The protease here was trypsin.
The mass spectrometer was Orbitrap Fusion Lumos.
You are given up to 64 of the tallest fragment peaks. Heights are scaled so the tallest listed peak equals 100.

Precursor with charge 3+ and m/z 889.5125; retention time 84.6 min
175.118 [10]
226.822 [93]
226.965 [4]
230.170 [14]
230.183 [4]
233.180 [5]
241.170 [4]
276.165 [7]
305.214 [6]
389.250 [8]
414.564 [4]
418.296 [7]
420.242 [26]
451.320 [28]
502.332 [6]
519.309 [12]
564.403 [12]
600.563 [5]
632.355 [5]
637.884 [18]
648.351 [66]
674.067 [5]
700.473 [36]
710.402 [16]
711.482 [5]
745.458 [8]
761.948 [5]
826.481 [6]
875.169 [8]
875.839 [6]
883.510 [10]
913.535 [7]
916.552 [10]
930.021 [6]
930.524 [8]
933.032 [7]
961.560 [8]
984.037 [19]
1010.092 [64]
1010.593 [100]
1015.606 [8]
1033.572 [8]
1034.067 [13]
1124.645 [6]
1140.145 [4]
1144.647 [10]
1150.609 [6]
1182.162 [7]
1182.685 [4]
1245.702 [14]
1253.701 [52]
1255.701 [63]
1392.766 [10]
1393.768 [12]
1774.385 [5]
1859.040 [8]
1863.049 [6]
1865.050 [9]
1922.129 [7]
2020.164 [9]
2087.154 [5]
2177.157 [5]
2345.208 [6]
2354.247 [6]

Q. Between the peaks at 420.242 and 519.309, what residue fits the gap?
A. The distance between the peaks is 99.067, which fits the residue mass of valine (V), 99.068.

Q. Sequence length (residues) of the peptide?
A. Residue count: 18.

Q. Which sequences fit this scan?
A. [TMTpro]-DVEPPK[TMTpro]FTEVTDVVLITR 99%

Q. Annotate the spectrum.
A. y1 (175.118); y2 (276.165); cleaved tag (305.214); y3 (389.250); b1 (420.242); y4 (502.332); b2 (519.309); b6²⁺ (637.884); b3 (648.351); y6 (700.473); b8²⁺ (761.948); parent-H2O³⁺ (883.510); y8 (916.552); y14²⁺ (961.560); b12²⁺ (984.037); y15²⁺ (1010.092); y15²⁺ iso1 (1010.593); y9 (1015.606); b13²⁺ (1033.572); b13²⁺ iso1 (1034.067); y10 (1144.647); y11 (1245.702); y12 (1392.766); y12 iso1 (1393.768); y14 (1922.129)

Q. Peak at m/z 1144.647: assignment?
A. It is y10 at m/z 1144.647: the last 10 residues (EVTDVVLITR), charge 1+.

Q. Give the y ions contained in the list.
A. y1, y2, y3, y4, y6, y8, y9, y10, y11, y12, y14 and y15.